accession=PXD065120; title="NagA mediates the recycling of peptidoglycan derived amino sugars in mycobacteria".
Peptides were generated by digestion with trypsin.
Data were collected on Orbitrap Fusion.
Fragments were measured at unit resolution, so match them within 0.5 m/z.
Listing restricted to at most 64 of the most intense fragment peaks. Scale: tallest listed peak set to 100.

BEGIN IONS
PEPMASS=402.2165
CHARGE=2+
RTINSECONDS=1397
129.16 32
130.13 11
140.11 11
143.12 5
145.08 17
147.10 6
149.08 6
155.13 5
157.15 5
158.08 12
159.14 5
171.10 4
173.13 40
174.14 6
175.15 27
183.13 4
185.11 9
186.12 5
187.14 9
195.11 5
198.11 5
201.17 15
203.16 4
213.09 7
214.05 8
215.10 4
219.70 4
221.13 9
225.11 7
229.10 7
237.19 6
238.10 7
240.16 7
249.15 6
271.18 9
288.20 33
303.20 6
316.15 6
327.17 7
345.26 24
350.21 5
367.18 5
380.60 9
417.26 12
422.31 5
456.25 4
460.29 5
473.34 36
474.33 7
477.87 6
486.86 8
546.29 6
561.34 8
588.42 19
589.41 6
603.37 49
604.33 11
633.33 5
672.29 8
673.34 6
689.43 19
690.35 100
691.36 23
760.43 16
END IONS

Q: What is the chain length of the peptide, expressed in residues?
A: 7 residues in total.

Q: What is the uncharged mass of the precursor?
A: Computed: 802.418 Da. Method: (m/z − 1.00728) × 2.

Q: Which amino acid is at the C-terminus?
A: Residue: arginine (R).

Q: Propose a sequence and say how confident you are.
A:
* LSGEEIR - fairly confident, 85%
* another sequence or form - doubtful, 15%

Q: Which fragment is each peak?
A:
| m/z | ion |
|---|---|
| 157.15 | y1-H2O |
| 158.08 | y1-NH3 |
| 173.13 | a2 |
| 175.15 | y1 |
| 183.13 | b2-H2O |
| 201.17 | b2 |
| 240.16 | b3-H2O |
| 271.18 | y2-NH3 |
| 288.20 | y2 |
| 417.26 | y3 |
| 546.29 | y4 |
| 603.37 | y5 |
| 604.33 | y5 iso1 |
| 672.29 | y6-H2O |
| 690.35 | y6 |
| 691.36 | y6 iso1 |